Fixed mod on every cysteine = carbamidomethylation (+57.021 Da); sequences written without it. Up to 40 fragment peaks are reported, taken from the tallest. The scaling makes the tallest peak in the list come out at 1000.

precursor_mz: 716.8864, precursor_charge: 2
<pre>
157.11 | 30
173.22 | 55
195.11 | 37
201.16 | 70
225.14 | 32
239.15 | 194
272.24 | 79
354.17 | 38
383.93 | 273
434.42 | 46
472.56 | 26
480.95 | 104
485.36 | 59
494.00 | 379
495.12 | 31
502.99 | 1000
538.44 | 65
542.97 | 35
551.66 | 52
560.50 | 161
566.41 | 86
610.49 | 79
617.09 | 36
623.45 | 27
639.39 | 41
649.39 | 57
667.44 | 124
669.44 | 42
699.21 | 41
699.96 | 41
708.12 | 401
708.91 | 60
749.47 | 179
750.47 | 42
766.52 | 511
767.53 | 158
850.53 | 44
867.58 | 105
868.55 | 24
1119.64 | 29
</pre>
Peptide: SLLN[Deamidated]HTPPSGRPR
How sure: very high
Mods: deamidation on N4
Calculated mass: 1431.7583 Da
Error: -0.0 ppm
Share of listed intensity explained: 84%
Cleavages seen: 8 of 12
Species: Homo sapiens
Observed mass: 1431.758 Da
Explained peaks:
157.11,y1-H2O
173.22,a2
201.16,b2
272.24,y2
383.93,y7 2+
434.42,y8 2+
485.36,y4
494.00,y9-H2O 2+
502.99,y9 2+
538.44,a5
560.50,y10 2+
566.41,b5
617.09,y11 2+
639.39,a6
649.39,b6-H2O
667.44,b6
669.44,y6
708.12,precursor-H2O 2+
749.47,y7-NH3
750.47,y7-NH3 isotope
766.52,y7
767.53,y7 isotope
850.53,y8-NH3
867.58,y8
868.55,y8 isotope
1119.64,y10

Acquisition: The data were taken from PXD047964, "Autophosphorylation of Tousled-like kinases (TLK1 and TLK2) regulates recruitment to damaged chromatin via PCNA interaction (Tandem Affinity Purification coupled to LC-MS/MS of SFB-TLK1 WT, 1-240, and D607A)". The sample analysed here came from Homo sapiens. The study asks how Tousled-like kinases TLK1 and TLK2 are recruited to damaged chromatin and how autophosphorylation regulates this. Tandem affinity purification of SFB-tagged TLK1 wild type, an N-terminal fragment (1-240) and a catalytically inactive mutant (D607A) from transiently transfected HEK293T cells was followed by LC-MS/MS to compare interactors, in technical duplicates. Experimental condition: strain: HEK293T; material: cells; treatment: tandem affinity purification with SFB-TLK1 bait; extract: streptavidin and S-protein affinity purified complexes. The digesting enzyme was trypsin. Run on Orbitrap Fusion Lumos. Expect fragment mass errors of up to 0.5 m/z.